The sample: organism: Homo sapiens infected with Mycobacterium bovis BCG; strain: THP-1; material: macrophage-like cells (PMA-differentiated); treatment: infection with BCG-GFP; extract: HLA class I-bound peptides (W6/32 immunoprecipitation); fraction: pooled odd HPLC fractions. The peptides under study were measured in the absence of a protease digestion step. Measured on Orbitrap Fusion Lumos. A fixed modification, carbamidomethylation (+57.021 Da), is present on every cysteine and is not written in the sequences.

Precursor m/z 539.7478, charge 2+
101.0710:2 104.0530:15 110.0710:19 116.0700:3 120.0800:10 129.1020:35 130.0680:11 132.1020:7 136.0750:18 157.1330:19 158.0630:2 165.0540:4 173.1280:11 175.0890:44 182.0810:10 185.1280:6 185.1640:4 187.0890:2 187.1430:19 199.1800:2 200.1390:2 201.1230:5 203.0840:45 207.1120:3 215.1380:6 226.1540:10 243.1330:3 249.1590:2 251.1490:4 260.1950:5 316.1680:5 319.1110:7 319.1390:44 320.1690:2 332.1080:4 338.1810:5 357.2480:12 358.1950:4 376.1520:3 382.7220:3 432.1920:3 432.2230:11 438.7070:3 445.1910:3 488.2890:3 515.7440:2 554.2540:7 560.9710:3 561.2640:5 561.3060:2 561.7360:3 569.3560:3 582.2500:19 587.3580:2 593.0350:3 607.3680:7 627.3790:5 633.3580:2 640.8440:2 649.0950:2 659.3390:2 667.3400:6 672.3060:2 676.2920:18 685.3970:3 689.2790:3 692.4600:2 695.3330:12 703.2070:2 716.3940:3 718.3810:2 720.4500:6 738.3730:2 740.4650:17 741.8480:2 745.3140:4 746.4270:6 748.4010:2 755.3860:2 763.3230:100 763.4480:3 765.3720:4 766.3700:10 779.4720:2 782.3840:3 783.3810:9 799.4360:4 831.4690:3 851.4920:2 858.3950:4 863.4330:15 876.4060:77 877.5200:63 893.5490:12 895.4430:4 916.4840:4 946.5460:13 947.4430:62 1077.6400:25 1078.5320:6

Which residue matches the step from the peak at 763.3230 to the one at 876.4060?
The step is 113.0830; leucine or isoleucine (L/I) has residue mass 113.0841 and matches it.

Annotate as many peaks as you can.
104.05	immonium M
110.07	immonium H
136.08	immonium Y
157.13	internal AI-28
173.13	internal IS-28
175.09	a2
182.08	y1
185.13	internal AI
201.12	internal IS
203.08	b2
215.14	internal EL-28
243.13	internal EL
251.15	internal LH
316.17	b3
319.14	y2
332.11	internal SDE
432.22	y3
438.71	y7^2
445.19	internal ISDE
561.26	y4
676.29	y5
745.31	y6-18
763.32	y6
858.40	y7-18
876.41	y7
947.44	y8

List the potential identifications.
MAISDELHY
Confidence: 0.99
Close rivals: nothing close

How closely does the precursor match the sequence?
With a calculated m/z of 539.7473, the error comes to +0.9 ppm.

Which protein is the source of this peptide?
Vacuolar protein sorting-associated protein 35 (VPS35, Q96QK1, Homo sapiens), residues 68 to 76.

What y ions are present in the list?
y1, y2, y3, y4, y5, y6, y7 and y8.